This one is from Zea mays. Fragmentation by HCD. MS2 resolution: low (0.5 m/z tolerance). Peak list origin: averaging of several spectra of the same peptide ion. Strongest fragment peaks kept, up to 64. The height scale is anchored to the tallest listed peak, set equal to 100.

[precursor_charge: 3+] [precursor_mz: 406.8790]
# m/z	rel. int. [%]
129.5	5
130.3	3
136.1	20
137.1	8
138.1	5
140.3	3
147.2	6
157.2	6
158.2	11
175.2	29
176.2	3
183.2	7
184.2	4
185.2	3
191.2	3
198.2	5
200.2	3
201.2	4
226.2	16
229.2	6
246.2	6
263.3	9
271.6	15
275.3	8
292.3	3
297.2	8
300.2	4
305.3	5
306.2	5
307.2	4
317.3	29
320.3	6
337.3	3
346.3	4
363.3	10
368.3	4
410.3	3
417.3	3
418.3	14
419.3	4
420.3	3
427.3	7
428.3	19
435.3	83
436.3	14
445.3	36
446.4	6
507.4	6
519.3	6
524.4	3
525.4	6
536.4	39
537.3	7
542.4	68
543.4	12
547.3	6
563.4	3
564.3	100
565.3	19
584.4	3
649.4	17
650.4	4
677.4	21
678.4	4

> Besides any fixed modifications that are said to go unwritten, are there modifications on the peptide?
No, nothing to report.

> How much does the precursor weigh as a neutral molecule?
The neutral mass is 1217.615 Da, from (m/z − 1.00728) × 3.

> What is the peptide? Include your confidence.
RYDELPQAAR
Confidence: almost certain, 99%

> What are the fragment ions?
175.2 = y1; 246.2 = y2; 317.3 = y3; 445.3 = y4; 542.4 = y5; 271.6 = y5 2+; 320.3 = b2; 435.3 = b3; 564.3 = b4; 677.4 = b5; 157.2 = y1-H2O; 158.2 = y1-NH3; 229.2 = y2-NH3; 300.2 = y3-NH3; 427.3 = y4-H2O; 428.3 = y4-NH3; 418.3 = b3-NH3; 547.3 = b4-NH3; 292.3 = a2; 536.4 = a4; 136.1 = imm. Y; 419.3 = b3-NH3 13C; 436.3 = b3 13C; 446.4 = y4 13C; 543.4 = y5 13C; 565.3 = b4 13C; 678.4 = b5 13C

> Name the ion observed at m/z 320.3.
That peak, m/z 320.3, is b2: the first 2 residues (RY), charge 1+.

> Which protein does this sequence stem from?
Adenylosuccinate synthetase, chloroplastic (PURA, O24578), residues 446 to 455.